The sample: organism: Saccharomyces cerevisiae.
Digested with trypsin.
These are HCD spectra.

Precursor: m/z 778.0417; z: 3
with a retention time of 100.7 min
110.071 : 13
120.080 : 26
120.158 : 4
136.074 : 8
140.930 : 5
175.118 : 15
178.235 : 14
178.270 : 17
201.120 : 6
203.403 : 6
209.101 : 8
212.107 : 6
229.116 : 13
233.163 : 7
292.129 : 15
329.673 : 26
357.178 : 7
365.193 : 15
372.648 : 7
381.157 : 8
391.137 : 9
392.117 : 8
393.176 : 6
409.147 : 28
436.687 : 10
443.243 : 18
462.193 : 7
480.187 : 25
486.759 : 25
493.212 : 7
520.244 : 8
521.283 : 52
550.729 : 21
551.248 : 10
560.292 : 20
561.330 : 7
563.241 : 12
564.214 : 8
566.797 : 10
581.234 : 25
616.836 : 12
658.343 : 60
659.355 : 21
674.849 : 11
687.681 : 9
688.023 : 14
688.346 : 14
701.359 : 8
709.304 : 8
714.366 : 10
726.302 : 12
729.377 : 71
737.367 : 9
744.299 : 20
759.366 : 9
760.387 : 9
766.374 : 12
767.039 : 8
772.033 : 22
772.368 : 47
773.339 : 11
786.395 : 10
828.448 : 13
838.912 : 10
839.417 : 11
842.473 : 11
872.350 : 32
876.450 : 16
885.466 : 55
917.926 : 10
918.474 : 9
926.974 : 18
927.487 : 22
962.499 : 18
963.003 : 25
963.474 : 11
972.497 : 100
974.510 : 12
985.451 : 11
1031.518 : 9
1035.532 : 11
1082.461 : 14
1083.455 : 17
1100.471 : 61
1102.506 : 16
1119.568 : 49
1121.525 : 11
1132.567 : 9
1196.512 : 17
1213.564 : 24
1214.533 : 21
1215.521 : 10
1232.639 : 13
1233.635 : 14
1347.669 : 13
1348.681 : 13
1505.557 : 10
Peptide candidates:
* [Acetyl]-DNHATYQLDLFSGVAHGFAAR (weak, 55%)
Neutral mass: 2331.103 Da
Peak annotations:
  175.118 y1
  521.283 y5
  658.343 y6
  329.673 y6 2+
  729.377 y7
  365.193 y7 2+
  828.448 y8
  885.466 y9
  443.243 y9 2+
  972.497 y10
  486.759 y10 2+
  1119.568 y11
  560.292 y11 2+
  1232.639 y12
  616.836 y12 2+
  1347.669 y13
  876.450 y16 2+
  926.974 y17 2+
  962.499 y18 2+
  687.681 y19 3+
  409.147 b3
  480.187 b4
  581.234 b5
  744.299 b6
  372.648 b6 2+
  872.350 b7
  436.687 b7 2+
  985.451 b8
  1100.471 b9
  550.729 b9 2+
  1213.564 b10
  786.395 y15-NH3 2+
  918.474 y17-NH3 2+
  391.137 b3-H2O
  392.117 b3-NH3
  564.214 b5-NH3
  1082.461 b9-H2O
  1083.455 b9-NH3
  1196.512 b10-NH3
  381.157 a3
  772.033 precursor-H2O 3+
  772.368 precursor-NH3 3+
  292.129 internal-YQ
  357.178 internal-QLD
  393.176 internal-TYQ
  520.244 internal-YQLD
  110.071 imm(H)
  120.080 imm(F)
  136.074 imm(Y)
  963.003 y18 2+ 13C
  1233.635 y12 13C
  1348.681 y13 13C